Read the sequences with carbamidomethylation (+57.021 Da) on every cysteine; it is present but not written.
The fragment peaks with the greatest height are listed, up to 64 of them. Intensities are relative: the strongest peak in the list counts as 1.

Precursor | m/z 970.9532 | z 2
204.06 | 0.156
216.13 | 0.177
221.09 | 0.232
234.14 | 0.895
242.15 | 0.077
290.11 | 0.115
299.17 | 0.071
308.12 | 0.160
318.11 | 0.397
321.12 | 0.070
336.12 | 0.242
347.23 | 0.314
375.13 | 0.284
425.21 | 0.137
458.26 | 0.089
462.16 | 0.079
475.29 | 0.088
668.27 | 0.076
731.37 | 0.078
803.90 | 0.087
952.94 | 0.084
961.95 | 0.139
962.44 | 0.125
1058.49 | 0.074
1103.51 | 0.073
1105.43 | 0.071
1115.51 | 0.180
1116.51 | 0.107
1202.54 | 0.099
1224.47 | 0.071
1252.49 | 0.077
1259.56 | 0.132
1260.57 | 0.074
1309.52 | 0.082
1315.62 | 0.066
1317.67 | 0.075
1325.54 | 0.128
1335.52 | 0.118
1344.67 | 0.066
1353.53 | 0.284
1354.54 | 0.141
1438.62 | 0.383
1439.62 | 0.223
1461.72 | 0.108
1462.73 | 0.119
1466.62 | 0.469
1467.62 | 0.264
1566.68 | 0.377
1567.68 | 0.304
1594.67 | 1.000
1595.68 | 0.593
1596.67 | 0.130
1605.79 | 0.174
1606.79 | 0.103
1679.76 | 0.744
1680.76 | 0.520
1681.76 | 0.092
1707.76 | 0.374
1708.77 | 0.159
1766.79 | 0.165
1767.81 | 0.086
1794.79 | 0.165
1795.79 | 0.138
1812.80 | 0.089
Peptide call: unidentified
Observed mass: 1939.892 Da

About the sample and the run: The sample derives from Plasmodium berghei anka. Recorded for this sample: strain: ANKA; extract: anti-HA co-immunoprecipitation. Expect fragment mass errors of up to 0.5 m/z.